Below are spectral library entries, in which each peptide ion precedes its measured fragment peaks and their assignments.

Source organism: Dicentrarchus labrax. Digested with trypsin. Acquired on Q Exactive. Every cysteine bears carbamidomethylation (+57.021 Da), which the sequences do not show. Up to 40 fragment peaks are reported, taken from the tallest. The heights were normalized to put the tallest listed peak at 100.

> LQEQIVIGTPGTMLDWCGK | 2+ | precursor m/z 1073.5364
153.135	14
175.119	30
196.768	16
216.821	14
225.124	13 <b2-NH3>
240.098	20 <internal QE-H2O>
241.081	13
242.150	69 <b2>
258.109	45 <internal QE>
341.218	18 <internal QIV>
353.181	20 <b3-H2O>
364.165	20 <y3>
371.193	50 <b3>
442.742	14
482.224	25 <b4-NH3>
499.252	60 <b4>
550.244	31 <y4>
583.347	19
612.336	22 <b5>
615.281	17 <internal PGTMLD>
627.183	13
645.747	13
665.271	15 <y5>
711.406	22 <b6>
779.357	15
812.343	22
998.409	24
1085.451	41
1146.502	17 <y10-H2O>
1164.519	100 <y10>
1184.519	20
1265.557	16 <y11>
1304.580	20 <y12-H2O>
1322.588	97 <y12>
1340.607	21
1417.668	16 <y13-H2O>
1435.673	52 <y13>
1534.732	26 <y14>
1735.676	14
1752.803	15
Chance of being right: 99%

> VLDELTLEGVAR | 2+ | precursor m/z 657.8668
101.071	11
102.055	16 <imm. E>
110.072	14
120.081	18
129.066	15
129.102	20
136.075	12
147.113	8
159.092	10
169.097	15
173.128	11
175.119	20 <y1>
183.113	7
185.165	98 <a2>
187.071	7 <internal EG>
201.123	18 <internal LD-CO>
213.159	39 <b2>
215.139	9 <internal LT>
229.118	33 <internal LD>
243.133	7 <internal EL>
245.077	29 <internal DE>
246.156	10 <y2>
258.109	16
268.165	10
328.186	28 <b3>
339.202	7
342.201	13
357.176	7 <internal EGVA>
358.160	30 <internal LDE>
402.245	45 <y4>
429.234	9 <a4>
441.198	7
457.229	15 <b4>
531.288	39 <y5>
644.372	41 <y6>
745.419	100 <y7>
858.503	35 <y8>
884.494	7
987.546	17 <y9>
1102.572	64 <y10>
Chance of being right: 99%

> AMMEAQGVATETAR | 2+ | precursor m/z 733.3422
104.053	31 <imm. M>
127.087	24
175.090	40 <a2>
175.119	9 <y1>
196.766	7
200.103	9 <internal AQ>
203.085	58 <b2>
212.103	13
233.095	8 <internal ME-CO>
261.090	42 <internal ME>
289.103	12
309.119	8
327.130	9
330.178	7 <y3-NH3>
332.127	26 <internal MEA>
334.125	12 <b3>
347.204	15 <y3>
407.265	12
423.186	12
440.214	32
442.729	10
463.169	11 <b4>
476.245	9 <y4>
522.292	9
559.286	10 <y5-H2O>
570.255	10
577.294	22 <y5>
619.345	14
648.330	64 <y6>
716.357	10
747.395	16 <y7>
777.936	8
804.420	100 <y8>
915.450	14 <y9-NH3>
932.478	55 <y9>
1003.514	62 <y10>
1115.534	10 <y11-NH3>
1132.554	21 <y11>
1259.795	8
1264.599	9
Chance of being right: 99%